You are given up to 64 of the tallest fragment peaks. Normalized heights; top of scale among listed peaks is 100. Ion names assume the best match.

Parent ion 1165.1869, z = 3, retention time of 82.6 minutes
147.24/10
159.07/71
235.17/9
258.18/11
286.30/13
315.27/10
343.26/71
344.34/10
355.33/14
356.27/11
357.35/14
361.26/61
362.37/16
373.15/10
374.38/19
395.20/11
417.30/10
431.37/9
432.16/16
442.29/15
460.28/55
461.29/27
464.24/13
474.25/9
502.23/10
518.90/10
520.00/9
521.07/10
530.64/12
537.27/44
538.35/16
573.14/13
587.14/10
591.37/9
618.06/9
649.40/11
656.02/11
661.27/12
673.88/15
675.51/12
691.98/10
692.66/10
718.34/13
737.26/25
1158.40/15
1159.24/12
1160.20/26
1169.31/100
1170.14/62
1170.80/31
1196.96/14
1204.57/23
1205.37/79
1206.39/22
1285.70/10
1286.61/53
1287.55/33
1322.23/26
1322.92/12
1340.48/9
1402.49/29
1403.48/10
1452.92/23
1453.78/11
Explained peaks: y1+ 147.24 | imm(W) 159.07 | b3-H2O+ 343.26 | y3-NH3+ 357.35 | b3+ 361.26 | b3+ 13C 362.37 | y3+ 374.38 | b4-H2O+ 442.29 | b4+ 460.28 | y4+ 537.27 | y4+ 13C 538.35 | b5+ 591.37 | y6+ 737.26 | y21-H2O++ 1160.20 | y21++ 1169.31 | y22++ 1204.57
Proposed peptide: SSWVMTC[Carbamidomethyl]AYAPSGNYVAC[Carbamidomethyl]GGLDNIC[Carbamidomethyl]SIYNLK + a sodium ion in place of a proton (+21.982 Da) (site open) (0.40)

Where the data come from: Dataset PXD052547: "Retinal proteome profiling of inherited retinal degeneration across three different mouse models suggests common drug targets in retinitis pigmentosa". The origin of the sample is Mus musculus. The study profiles the retinal proteome of three inherited retinal degeneration mouse models (rd10, RhoP23H/WT and Rpe65 knockout) against age- and sex-matched wild-type mice to find shared disease pathways and drug targets in retinitis pigmentosa. Cohorts were raised at two institutions and measured in three facilities with data-dependent or data-independent acquisition. The runs here are P23H heterozygous retinas from one data-dependent acquisition cohort. Sample details: material: retina; genotype: RhoP23H/WT heterozygous; health: retinitis pigmentosa model (autosomal dominant). Protease for the digest: trypsin. Run on Orbitrap Fusion Lumos, fragmented with HCD. Fragment m/z values are accurate only to about 0.5.